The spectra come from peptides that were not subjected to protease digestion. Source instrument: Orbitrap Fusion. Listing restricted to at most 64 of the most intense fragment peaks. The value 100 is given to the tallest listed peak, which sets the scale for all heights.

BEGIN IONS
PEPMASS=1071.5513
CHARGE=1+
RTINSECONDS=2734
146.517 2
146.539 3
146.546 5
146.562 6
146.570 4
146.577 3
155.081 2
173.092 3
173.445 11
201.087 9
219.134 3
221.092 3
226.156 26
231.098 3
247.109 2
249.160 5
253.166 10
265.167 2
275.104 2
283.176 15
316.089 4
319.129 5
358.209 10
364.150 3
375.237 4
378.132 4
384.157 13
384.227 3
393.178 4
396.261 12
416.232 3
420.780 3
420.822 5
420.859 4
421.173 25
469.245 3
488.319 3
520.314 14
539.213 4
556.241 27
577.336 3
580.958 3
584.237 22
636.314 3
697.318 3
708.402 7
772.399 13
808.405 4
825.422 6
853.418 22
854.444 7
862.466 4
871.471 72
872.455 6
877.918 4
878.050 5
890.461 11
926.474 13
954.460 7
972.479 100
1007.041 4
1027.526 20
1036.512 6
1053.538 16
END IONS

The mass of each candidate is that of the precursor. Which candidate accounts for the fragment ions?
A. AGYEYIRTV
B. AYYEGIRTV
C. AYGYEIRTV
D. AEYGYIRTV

Candidate D: AEYGYIRTV. The counts of b and y ions that match are 8 for A, 7 for B, 7 for C and 12 for D.

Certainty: high, 99%
Fragment assignments:
* 173.092 = a2
* 201.087 = b2
* 219.134 = y2
* 364.150 = b3
* 375.237 = y3
* 384.157 = internal-YGY
* 393.178 = a4
* 421.173 = b4
* 488.319 = y4
* 556.241 = a5
* 584.237 = b5
* 697.318 = b6
* 708.402 = y6
* 825.422 = a7
* 853.418 = b7
* 854.444 = y7-NH3
* 871.471 = y7
* 926.474 = a8
* 954.460 = b8
* 1053.538 = precursor-H2O